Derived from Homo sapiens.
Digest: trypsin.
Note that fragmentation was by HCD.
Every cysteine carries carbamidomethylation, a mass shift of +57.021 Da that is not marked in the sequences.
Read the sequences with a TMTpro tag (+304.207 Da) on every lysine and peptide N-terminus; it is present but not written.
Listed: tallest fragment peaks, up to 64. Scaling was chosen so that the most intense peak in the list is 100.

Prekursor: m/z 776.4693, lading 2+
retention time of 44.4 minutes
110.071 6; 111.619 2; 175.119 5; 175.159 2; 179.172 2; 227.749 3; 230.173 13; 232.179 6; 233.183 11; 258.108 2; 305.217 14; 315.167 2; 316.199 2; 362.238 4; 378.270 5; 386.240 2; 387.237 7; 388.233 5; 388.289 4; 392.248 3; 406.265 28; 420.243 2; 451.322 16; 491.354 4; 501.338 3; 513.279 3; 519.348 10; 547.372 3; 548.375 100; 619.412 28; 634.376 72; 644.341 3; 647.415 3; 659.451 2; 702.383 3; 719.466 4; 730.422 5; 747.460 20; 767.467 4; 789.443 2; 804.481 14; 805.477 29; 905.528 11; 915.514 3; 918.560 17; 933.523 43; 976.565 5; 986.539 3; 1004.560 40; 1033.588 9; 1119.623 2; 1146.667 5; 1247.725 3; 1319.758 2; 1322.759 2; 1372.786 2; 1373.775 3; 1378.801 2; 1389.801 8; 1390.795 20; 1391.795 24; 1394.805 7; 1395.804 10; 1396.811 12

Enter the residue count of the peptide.
Peptide length = 9 residues.

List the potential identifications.
TIDIGEAPK
Confidence: confident

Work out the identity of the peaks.
258.108: int GEA; 305.217: whole tag; 378.270: a1; 406.265: b1; 451.322: y1; 491.354: a2; 501.338: b2-H2O; 519.348: b2; 548.375: y2; 619.412: y3; 634.376: b3; 719.466: a4; 747.460: b4; 767.467: precursor-H2O 2+; 804.481: b5; 805.477: y5; 905.528: a6; 915.514: b6-H2O; 918.560: y6; 933.523: b6; 976.565: a7; 1004.560: b7; 1033.588: y7; 1146.667: y8

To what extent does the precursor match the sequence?
That is an error of +4.9 ppm, since the calculated m/z is 776.4655.

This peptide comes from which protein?
Transmembrane emp24 domain-containing protein 2 (TMED2, Q15363), residues 109 to 117.

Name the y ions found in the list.
y1, y2, y3, y5, y6, y7 and y8.

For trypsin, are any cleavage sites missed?
None present.